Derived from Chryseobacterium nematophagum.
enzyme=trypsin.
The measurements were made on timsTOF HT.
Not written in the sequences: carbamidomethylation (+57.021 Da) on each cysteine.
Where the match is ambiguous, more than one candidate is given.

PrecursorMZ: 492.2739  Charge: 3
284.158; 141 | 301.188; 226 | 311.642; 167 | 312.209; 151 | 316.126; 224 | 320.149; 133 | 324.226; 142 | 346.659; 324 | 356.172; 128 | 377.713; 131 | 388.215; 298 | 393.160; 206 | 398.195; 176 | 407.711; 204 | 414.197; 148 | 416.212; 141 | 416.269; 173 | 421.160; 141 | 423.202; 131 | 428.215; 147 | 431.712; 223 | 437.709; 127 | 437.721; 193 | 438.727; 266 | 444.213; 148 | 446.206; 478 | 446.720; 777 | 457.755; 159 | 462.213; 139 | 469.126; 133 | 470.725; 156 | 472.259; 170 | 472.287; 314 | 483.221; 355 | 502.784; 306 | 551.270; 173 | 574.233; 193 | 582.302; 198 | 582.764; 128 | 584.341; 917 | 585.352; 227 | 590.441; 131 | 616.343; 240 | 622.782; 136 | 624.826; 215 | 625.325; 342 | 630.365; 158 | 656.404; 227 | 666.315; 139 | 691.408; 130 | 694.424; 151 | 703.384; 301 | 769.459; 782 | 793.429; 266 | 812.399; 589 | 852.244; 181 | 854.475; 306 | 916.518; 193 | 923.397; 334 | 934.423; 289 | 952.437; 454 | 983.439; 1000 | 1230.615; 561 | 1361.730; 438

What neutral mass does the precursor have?
Subtract 1.00728 from the m/z and multiply the result by 3: 1473.800 Da.

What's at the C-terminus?
It is lysine (K).

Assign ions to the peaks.
284.158,y3-NH3
301.188,y3
388.215,y4
446.206,internal LNMS
472.259,b4
584.341,y6
624.826,y12²⁺
694.424,y7-H2O
769.459,y8
916.518,y9
1361.730,y13

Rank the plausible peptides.
#1 ILNMSFGKPVSPGK, confident, 99%

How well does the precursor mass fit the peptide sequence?
A theoretical m/z of 492.2744 puts the error at -1.0 ppm.

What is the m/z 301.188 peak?
The signal at m/z 301.188 is annotated y3: the last 3 residues (PGK), charge 1+.

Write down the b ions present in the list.
b4.

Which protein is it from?
Peptidase S8 (D1632_14605, A0A3M7L7S0), residues 358 to 371 (not unique: other genes encoding it, 1).